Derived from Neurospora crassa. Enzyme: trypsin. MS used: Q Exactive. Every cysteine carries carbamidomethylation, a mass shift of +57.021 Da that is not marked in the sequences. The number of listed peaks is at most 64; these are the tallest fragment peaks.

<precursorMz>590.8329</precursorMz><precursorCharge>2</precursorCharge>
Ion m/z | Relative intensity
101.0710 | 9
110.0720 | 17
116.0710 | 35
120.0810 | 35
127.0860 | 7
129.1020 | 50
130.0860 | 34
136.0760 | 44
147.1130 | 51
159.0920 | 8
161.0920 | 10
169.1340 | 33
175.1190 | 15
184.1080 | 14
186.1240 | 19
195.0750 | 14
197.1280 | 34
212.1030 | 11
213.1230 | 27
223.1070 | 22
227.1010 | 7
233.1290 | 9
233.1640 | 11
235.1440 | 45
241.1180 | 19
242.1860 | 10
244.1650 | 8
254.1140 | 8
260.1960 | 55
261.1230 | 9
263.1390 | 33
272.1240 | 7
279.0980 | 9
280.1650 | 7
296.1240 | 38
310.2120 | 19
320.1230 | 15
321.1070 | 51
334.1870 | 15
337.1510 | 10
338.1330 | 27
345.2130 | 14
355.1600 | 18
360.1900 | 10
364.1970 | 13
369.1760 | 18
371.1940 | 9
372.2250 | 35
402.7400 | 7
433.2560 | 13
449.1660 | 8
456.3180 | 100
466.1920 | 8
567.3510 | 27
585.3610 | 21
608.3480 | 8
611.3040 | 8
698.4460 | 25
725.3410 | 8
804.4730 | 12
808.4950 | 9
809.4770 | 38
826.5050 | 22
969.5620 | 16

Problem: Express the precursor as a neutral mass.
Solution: Take the m/z, subtract 1.00728, multiply what remains by 2, and you get 1179.651 Da.

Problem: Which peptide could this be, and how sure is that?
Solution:
  NPE[+14.0157]QLEPVLK	probable, 90%

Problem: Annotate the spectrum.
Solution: 456.3180 (y4) | 260.1960 (y2) | 147.1130 (y1) | 129.1020 (y1-H2O) | 809.4770 (y7-NH3) | 130.0860 (y1-NH3) | 338.1330 (b3-NH3) | 567.3510 (y5-H2O) | 698.4460 (y6) | 826.5050 (y7) | 585.3610 (y5) | 310.2120 (PVL internal) | 369.1760 (PE[+14.0157]Q internal) | 355.1600 (b3) | 969.5620 (y8) | 184.1080 (a2) | 195.0750 (b2-NH3) | 212.1030 (b2) | 337.1510 (b3-H2O) | 242.1860 (y2-H2O) | 808.4950 (y7-H2O) | 371.1940 (QLE internal) | 101.0710 (immonium Q) | 611.3040 (PE[+14.0157]QLE internal) | 725.3410 (b6) | 466.1920 (b4-NH3)

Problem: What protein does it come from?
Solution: 5-methyltetrahydropteroyltriglutamate--homocysteine S-methyltransferase (met-8, Q1K5P6), residues 274 to 283.

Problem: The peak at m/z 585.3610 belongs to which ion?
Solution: For m/z 585.3610, the assignment is y5: the last 5 residues (EPVLK), charge 1+.